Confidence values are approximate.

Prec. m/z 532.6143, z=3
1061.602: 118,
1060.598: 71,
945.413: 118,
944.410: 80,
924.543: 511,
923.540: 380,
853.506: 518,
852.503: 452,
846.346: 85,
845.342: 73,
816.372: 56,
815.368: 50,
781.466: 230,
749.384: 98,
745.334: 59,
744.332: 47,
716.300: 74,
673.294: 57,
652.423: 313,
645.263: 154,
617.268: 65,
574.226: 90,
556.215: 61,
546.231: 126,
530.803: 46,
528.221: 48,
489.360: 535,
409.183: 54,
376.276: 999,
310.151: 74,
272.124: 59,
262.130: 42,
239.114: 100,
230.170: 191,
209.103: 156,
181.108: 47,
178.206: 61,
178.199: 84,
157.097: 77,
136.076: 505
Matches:
#1 VGDYTHAAEYLK[TMT6plex], 0.99
Molecular formula: C70[13C]4H111N16[15N]O22
Calculated monoisotopic mass: 1594.8194 Da
Mass error: +1.0 ppm
Share of listed intensity explained: 65%
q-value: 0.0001
From protein: mRNA cap guanine-N(7) methyltransferase (Rnmt, Q9D0L8)
Organism: Mus musculus
Neutral mass: 1594.821 Da
Peaks accounted for:
- 376.276: y1
- 489.360: y2
- 136.076: imm Y
- 852.503: y5
- 923.540: y6
- 652.423: y3
- 781.466: y4
- 230.170: tag ion
- 209.103: int HA
- 239.114: int TH
- 944.410: b9
- 157.097: b2
- 310.151: int THA
- 1060.598: y7
- 272.124: b3
- 673.294: b6
- 409.183: int HAAE
- 815.368: b8
- 744.332: b7
- 181.108: int HA-28
- 530.803: y7^2+

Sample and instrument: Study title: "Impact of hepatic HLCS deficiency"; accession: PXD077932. Source species: Mus musculus. Sample details: run type: fraction series; material: liver; genotype: Hlcs floxed; time: 24 h fasted; tmt mix: eGFP-injected control and iCre-injected Hlcs liver knockout; fraction: 19. Cleavage enzyme: trypsin. The measurements used Orbitrap Fusion Lumos as the mass spectrometer and HCD for fragmentation.